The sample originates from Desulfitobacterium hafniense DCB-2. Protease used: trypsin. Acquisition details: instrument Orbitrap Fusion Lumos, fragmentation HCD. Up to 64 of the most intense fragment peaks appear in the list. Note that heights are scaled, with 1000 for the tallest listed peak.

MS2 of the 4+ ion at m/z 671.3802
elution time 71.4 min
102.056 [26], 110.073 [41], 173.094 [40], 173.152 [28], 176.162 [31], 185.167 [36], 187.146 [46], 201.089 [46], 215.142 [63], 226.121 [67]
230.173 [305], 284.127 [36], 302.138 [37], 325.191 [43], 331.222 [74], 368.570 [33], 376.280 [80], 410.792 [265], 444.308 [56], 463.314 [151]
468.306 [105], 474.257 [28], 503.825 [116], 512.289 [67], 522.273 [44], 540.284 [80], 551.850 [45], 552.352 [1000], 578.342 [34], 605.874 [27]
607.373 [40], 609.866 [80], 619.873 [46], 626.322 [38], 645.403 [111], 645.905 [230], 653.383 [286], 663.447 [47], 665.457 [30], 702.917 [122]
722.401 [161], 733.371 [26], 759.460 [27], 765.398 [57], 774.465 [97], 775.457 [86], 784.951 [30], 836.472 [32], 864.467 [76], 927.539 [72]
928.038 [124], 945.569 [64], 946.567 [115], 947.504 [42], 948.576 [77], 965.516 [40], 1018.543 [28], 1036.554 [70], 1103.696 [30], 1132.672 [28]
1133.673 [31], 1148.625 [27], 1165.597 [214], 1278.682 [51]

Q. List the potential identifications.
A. LTTSHPQVTAELVSDPADSK[TMT6plex]K[TMT6plex], high

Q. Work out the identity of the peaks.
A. imm. E at 102.056 | imm. H at 110.073 | int TA at 173.094 | a2 at 187.146 | int AE at 201.089 | b2 at 215.142 | int PQ at 226.121 | intact tag at 230.173 | int DPA at 284.127 | int TAE at 302.138 | int PQV at 325.191 | y6 3+ at 368.570 | y1 at 376.280 | y3 2+ at 410.792 | y4 2+ at 468.306 | b9-H2O 2+ at 474.257 | y5 2+ at 503.825 | a5 at 512.289 | b5-H2O at 522.273 | b5 at 540.284 | y6 2+ at 552.352 | y7 2+ at 609.866 | int PQVTAE at 626.322 | y8 2+ at 653.383 | y9 2+ at 702.917 | y10 2+ at 759.460 | b7 at 765.398 | a8 at 836.472 | b8 at 864.467 | b9-H2O at 947.504 | b9 at 965.516 | b10-H2O at 1018.543 | b10 at 1036.554 | y6 at 1103.696 | b11 at 1165.597 | b12 at 1278.682